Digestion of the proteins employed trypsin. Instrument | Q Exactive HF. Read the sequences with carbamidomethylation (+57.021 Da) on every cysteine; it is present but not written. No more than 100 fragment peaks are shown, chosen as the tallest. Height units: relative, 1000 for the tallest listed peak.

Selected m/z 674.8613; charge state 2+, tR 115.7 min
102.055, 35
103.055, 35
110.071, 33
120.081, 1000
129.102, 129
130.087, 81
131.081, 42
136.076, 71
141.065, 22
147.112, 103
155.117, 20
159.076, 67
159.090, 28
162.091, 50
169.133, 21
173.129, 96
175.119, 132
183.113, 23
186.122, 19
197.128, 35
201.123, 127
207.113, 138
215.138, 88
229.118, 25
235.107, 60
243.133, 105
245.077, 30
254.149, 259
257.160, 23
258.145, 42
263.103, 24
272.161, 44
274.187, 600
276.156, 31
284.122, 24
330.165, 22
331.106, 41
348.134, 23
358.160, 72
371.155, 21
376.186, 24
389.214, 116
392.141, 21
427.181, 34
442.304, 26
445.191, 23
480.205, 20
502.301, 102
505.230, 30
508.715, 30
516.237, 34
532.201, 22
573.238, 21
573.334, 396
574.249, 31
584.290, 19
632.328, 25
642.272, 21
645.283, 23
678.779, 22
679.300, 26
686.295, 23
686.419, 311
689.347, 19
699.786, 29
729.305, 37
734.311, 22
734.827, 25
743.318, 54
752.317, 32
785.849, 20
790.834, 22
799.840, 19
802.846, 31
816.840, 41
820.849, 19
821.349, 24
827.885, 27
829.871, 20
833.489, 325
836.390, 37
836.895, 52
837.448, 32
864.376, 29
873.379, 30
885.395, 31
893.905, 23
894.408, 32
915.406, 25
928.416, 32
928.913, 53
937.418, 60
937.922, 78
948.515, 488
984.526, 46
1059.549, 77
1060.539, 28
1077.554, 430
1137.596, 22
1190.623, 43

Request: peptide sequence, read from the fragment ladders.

The precursor is at m/z 674.8613, its charge is 2+, and its neutral mass is 1347.708 Da.

We read the y series from the C-terminus, starting from water plus a proton (19.018):
y1 175.119: +156.101 = R
y2 274.187: +99.068 = V
y3 389.214: +115.027 = D
y4 502.301: +113.087 = L/I
y5 573.334: +71.033 = A
y6 686.419: +113.085 = L/I
y7 833.489: +147.070 = F
y8 948.515: +115.026 = D
y9 1077.554: +129.039 = E
MH+ exceeds the last y ion by 271.16, corresponding to a gap that this step does not resolve

b series, read from the N-terminus, starting from a proton (1.007):
b2 159.076: +158.069 = a gap that fits A + S, or G + T (order open)
b3 272.161: +113.085 = L/I
b5 516.237: +244.076 = a gap that fits D + E, or M(+15.99) + P (order open)

What the steps support is <gap 158.069>LEDFLALDVR; they leave the rest open. L is written for L/I.

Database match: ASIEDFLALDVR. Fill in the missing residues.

AS weighs 158.069, for the gap of 158.069.
Its calculated mass is 1347.703 Da, and the precursor gives 1347.708.

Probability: 99%
Ion assignments:
  120.08 imm F
  274.19 y2
  948.52 y8
  1077.55 y9
  573.33 y5
  833.49 y7
  686.42 y6
  254.15 b3-H2O
  175.12 y1
  201.12 internal-SI
  389.21 y3
  243.13 internal-IE
  502.30 y4
  173.13 internal-SI-CO
  215.14 internal-IE-CO
  1059.55 y9-H2O
  358.16 internal-IED
  159.08 b2
  235.11 internal-DF-CO
  272.16 b3
  131.08 a2
  102.06 imm E
  516.24 b5
  245.08 internal-ED
  505.23 internal-IEDF
  1060.54 y9-NH3
  229.12 internal-LD
  376.19 internal-DFL
  263.10 internal-DF
  445.19 internal-SIED
  257.16 y2-NH3
  183.11 internal-SI-H2O
  645.28 b6-H2O
  330.17 internal-SIE
  141.07 b2-H2O